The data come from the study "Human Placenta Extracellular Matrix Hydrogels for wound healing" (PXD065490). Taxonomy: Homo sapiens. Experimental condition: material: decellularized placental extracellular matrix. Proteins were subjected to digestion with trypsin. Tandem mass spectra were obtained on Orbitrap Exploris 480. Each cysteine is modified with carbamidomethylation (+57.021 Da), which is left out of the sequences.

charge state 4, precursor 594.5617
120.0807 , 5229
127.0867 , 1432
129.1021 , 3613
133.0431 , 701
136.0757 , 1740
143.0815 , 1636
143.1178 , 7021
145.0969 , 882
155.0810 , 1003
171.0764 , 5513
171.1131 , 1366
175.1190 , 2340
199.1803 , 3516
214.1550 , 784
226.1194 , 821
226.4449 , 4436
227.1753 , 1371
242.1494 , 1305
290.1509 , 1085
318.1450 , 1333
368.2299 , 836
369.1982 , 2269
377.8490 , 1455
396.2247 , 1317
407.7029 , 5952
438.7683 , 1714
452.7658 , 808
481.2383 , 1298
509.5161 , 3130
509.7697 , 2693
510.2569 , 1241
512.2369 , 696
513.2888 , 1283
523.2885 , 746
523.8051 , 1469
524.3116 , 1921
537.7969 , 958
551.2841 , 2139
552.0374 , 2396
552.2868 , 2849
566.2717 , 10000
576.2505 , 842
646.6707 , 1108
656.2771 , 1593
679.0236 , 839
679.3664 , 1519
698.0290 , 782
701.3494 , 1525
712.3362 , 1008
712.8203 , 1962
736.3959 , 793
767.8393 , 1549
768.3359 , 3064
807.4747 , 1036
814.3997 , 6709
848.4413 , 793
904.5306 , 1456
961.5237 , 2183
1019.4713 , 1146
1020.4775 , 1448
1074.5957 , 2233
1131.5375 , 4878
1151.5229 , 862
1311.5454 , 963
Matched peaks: {"175.1190": "y1+ +R", "369.1982": "y3+ +GH", "701.3494": "y6+ +GM[Oxidation]K", "814.3997": "y7+ +P[Oxidation]", "407.7029": "y7++", "481.2383": "y8++ +F", "1131.5375": "y10+ +P[Oxidation]G", "566.2717": "y10++", "377.8490": "y10+++", "552.2868": "y16+++", "646.6707": "y19+++ +P[Oxidation]GI", "679.0236": "y20+++ +P", "698.0290": "y21+++ +G", "552.0374": "y22++++ +P[Oxidation]", "171.1131": "b2+ +GL", "551.2841": "b6+", "1074.5957": "b12+", "537.7969": "b12++", "143.1178": "a2+", "523.2885": "a6+", "127.0867": "internal GP-CO", "143.0815": "internal P[Oxidation]G-CO", "155.0810": "internal GP", "171.0764": "internal P[Oxidation]G", "226.1194": "internal GPA", "242.1494": "internal AGI", "318.1450": "internal P[Oxidation]GF", "120.0807": "immonium F"}
First choice: GLP[Oxidation]GPP[Oxidation]GIKGPAGIP[Oxidation]GFP[Oxidation]GM[Oxidation]KGHR - 55%; GLP[Oxidation]GP[Oxidation]PGIKGPAGIP[Oxidation]GFP[Oxidation]GM[Oxidation]KGHR - 5%
The doubt is over which residue is modified.
Neutral mass: 2374.218 Da